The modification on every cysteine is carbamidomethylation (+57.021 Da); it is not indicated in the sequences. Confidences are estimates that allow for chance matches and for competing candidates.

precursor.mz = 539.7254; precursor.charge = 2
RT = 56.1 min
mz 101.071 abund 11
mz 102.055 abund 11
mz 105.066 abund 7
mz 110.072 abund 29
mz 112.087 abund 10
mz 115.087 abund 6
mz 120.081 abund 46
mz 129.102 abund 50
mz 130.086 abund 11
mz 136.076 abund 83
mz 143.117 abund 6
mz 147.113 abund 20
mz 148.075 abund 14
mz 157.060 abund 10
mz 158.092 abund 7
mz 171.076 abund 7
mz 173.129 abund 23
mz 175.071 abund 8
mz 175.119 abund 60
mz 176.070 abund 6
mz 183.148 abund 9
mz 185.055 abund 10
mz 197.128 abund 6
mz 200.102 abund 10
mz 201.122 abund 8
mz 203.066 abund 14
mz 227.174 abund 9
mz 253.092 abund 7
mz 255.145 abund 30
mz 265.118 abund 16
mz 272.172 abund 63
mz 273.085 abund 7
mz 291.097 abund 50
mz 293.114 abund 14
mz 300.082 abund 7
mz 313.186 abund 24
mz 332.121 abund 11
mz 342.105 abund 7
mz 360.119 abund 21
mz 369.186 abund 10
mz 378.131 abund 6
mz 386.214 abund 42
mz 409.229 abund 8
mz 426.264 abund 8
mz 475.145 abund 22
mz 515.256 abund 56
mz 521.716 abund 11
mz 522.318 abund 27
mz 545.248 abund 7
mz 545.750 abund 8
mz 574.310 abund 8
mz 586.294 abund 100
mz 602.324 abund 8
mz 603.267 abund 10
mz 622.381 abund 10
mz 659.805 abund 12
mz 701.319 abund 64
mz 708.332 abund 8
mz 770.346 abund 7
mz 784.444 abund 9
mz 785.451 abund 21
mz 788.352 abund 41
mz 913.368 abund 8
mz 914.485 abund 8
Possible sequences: {"(fo)-FDSDAENPR": "fairly high, 85%"}
Molecular formula: C44H63N13O19; Share of listed intensity explained: 56%; Bonds covered: 8 of 8; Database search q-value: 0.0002; Measured neutral mass: 1077.436 Da
Peaks accounted for: 586.29 is y5, 701.32 is y6, 272.17 is y2, 175.12 is y1, 515.26 is y4, 291.10 is b2, 120.08 is imm F, 386.21 is y3, 788.35 is y7, 255.15 is y2-NH3, 475.15 is b4-H2O, 360.12 is b3-H2O, 148.08 is a1, 203.07 is int DS, 102.06 is imm E, 369.19 is y3-NH3, 112.09 is imm R-NH3, 185.06 is int DS-H2O, 175.07 is int DS-CO, 770.35 is y7-H2O, 158.09 is y1-NH3, 273.09 is b2-H2O, 378.13 is b3, 176.07 is b1

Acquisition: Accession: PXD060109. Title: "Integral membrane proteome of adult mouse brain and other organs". Species: Mus musculus. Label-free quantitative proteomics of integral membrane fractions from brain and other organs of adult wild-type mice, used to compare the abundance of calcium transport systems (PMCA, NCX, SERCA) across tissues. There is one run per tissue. Conditions of this sample: genotype: wild type; material: spleen; extract: integral membrane fraction (carbonate-extracted); time: adult. Protein digestion was performed with trypsin.